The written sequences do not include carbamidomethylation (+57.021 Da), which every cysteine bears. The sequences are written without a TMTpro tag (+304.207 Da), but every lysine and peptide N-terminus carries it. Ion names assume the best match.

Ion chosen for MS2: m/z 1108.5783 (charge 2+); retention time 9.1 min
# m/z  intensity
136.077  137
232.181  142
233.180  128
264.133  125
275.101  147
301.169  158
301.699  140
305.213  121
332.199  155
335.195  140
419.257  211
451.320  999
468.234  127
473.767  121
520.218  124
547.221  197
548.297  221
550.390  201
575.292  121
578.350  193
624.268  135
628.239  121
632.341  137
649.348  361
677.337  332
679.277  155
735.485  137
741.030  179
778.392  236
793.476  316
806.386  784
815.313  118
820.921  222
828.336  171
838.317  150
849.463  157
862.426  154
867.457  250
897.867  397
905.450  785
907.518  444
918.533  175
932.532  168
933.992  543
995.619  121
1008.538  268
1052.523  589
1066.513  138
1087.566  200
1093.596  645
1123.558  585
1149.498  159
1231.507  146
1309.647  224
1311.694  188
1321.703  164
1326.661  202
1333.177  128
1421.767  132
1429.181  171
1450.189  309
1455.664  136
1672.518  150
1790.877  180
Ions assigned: 305.213 tag ion, 419.257 b1, 451.320 y1, 548.297 b2, 550.390 y2, 649.348 a3, 677.337 b3, 778.392 a4, 793.476 y4, 806.386 b4, 905.450 b5, 907.518 y5, 1052.523 b6, 1093.596 y6, 1123.558 b7, 1309.647 b8, 1311.694 y8
Possible identities:
- NEEEVFAWNNEVK (prob. 99%)
Molecular formula: C87[13C]14H152N20[15N]4O31 | Precursor mass error: +0.6 ppm | Explained intensity: 47% | Bond coverage: 11 of 12 | Source protein: Alpha-aminoadipic semialdehyde dehydrogenase (ALDH7A1, P49419)

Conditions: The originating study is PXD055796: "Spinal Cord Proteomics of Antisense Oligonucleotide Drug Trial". Species of origin: Homo sapiens. Experimental condition: run type: fraction series; material: spinal cord tissue; extract: high-pH reversed-phase peptide fraction; fraction: 57. The peptides result from digestion with trypsin. Instrument and fragmentation method: Orbitrap Astral, HCD.